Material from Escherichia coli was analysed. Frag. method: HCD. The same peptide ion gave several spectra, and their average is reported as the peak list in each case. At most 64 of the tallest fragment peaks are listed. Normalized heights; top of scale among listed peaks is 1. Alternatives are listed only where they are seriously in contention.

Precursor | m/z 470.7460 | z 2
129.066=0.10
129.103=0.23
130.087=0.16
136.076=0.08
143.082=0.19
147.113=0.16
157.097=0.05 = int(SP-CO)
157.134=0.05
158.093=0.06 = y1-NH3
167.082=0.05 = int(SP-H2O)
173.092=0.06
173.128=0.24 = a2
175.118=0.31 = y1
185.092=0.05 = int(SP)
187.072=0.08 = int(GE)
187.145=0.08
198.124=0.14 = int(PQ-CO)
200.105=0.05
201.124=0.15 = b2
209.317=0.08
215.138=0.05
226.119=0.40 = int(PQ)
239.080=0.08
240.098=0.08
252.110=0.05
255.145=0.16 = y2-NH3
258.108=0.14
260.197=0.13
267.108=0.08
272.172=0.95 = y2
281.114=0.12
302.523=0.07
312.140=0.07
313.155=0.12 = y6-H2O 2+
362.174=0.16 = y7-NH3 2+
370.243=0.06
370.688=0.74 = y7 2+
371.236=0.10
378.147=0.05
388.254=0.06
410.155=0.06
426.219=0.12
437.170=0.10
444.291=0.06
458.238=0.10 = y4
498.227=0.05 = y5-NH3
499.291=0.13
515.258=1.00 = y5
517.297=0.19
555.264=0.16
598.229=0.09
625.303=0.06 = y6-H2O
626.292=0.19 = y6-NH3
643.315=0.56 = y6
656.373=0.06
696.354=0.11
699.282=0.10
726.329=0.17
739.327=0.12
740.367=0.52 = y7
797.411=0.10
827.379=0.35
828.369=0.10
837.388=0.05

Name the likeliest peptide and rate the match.
ISPQGGEPR (prob. 0.99)

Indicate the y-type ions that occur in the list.
y1, y2, y4, y5, y6 and y7.

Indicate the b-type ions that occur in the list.
b2.

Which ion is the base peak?
m/z 515.258 is identified as y5, representing the last 5 residues (GGEPR), charge 1+.

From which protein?
Uncharacterized protein YidR (yidR, P31455), residues 327 to 335.